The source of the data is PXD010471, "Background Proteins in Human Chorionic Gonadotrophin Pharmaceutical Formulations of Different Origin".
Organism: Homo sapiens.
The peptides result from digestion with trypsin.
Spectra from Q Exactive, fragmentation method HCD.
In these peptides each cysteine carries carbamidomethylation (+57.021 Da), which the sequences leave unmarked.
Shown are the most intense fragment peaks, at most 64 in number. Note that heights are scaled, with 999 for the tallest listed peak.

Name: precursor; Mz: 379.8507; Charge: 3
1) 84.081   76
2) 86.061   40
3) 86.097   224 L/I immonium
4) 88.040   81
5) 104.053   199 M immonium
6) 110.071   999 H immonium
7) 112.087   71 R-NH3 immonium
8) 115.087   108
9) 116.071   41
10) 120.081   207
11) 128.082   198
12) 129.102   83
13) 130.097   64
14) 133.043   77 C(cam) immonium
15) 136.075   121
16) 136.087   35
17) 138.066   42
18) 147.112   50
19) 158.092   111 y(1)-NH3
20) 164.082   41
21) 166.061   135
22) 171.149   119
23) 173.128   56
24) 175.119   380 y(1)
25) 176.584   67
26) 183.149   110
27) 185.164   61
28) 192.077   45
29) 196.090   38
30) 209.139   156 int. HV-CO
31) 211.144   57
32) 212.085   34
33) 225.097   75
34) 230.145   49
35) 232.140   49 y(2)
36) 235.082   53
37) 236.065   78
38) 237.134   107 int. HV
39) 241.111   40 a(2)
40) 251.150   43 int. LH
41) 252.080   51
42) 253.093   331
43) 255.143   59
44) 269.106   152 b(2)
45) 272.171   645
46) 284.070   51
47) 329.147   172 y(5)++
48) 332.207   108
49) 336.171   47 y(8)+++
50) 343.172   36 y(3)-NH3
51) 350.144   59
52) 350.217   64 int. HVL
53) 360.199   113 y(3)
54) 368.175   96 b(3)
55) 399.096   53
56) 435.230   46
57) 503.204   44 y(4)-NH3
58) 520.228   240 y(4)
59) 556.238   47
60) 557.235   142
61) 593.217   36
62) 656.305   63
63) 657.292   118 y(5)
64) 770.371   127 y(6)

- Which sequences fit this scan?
  MHVLHCQGR - almost certain, 99%